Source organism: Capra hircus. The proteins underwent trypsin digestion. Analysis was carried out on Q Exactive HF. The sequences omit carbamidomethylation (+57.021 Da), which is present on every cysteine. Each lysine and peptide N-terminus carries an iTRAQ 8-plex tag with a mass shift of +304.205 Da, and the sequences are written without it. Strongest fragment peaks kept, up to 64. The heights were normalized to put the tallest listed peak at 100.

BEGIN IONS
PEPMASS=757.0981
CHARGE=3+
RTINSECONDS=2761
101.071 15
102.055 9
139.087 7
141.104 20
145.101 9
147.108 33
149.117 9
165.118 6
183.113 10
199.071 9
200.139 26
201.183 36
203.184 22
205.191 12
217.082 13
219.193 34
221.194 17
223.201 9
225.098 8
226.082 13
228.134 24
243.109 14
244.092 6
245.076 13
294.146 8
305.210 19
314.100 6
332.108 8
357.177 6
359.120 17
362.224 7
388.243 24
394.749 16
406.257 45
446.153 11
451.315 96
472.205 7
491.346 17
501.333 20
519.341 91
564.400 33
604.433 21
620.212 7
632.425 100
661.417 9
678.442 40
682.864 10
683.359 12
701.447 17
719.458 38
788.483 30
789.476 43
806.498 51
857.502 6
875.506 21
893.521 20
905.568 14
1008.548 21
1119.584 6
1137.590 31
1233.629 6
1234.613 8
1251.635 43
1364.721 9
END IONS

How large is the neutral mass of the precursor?
2268.272 Da, obtained as 3 × (m/z − 1.00728).

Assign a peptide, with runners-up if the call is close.
TLISSSN[Deamidated]ENLVQNLK
Match probability: 99%
Competing matches: none found

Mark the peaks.
632.43 [b3], 451.32 [y1], 519.34 [b2], 406.26 [b1], 789.48 [y4-NH3], 1251.64 [b9], 678.44 [y3], 719.46 [b4], 564.40 [y2], 1137.59 [b8], 788.48 [b5-H2O], 200.14 [int NL-CO], 228.13 [int NL], 1008.55 [b7], 875.51 [b6-H2O], 604.43 [a3], 893.52 [b6], 501.33 [b2-H2O], 305.21 [tag ion], 701.45 [b4-H2O], 491.35 [a2], 359.12 [int N[Deamidated]EN], 101.07 [immonium Q], 905.57 [y5], 243.11 [int QN], 226.08 [int EN-H2O], 245.08 [int N[Deamidated]E], 217.08 [int N[Deamidated]E-CO], 446.15 [int SN[Deamidated]EN], 102.06 [immonium E], 1364.72 [b10], 661.42 [y3-NH3], 332.11 [int SN[Deamidated]E], 1234.61 [b9-NH3], 472.21 [int N[Deamidated]ENL], 244.09 [int EN], 1233.63 [b9-H2O], 1119.58 [b8-H2O], 357.18 [int ENL]

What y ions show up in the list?
y1, y2, y3 and y5.

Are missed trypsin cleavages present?
No.

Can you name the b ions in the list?
b1, b2, b3, b4, b6, b7, b8, b9 and b10.

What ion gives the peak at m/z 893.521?
You are looking at b6 at m/z 893.521, which corresponds to the first 6 residues (TLISSS), charge 1+.